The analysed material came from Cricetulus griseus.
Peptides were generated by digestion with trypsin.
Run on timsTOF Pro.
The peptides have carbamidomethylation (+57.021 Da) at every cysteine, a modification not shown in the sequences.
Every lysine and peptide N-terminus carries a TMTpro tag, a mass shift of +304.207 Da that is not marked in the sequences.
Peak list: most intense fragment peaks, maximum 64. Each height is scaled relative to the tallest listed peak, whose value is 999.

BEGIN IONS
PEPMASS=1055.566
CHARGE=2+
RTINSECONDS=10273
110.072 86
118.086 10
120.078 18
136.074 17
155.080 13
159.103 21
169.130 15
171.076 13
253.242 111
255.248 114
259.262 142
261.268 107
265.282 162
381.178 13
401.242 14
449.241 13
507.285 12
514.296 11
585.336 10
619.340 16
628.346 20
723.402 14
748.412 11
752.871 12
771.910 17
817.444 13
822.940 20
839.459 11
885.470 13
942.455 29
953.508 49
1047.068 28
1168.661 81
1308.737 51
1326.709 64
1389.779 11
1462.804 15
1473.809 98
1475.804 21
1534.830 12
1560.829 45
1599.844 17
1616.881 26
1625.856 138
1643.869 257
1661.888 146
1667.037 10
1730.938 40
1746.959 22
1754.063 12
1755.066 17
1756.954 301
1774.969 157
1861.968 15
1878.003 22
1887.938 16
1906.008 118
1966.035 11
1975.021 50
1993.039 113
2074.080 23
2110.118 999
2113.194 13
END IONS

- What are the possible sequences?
  LDNTHGIISAFSTIMSV, 0.99

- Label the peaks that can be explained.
  H immonium = 110.07, y1 = 118.09, F immonium = 120.08, y4 = 449.24, b9-H2O++ = 619.34, b9++ = 628.35, b4 = 748.41, b12-H2O++ = 771.91, b13-NH3++ = 822.94, b5 = 885.47, y9 = 942.46, b15++ = 953.51, precursor-NH3++ = 1047.07, b8 = 1168.66, b10-H2O = 1308.74, b10 = 1326.71, b11 = 1473.81, b12 = 1560.83, b13-H2O = 1643.87, b13 = 1661.89, a14 = 1746.96, b14-H2O = 1756.95, b14 = 1774.97, a15 = 1878.00, b15 = 1906.01, b16-H2O = 1975.02, b16 = 1993.04, precursor = 2110.12

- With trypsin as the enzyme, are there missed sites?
  No missed sites.

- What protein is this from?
  ATP synthase peripheral stalk subunit OSCP, mitochondrial (Atp5po, A0A9J7FYF9), residues 161 to 177 (other genes whose proteins hold it: 3).

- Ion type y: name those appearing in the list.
  y1, y4 and y9.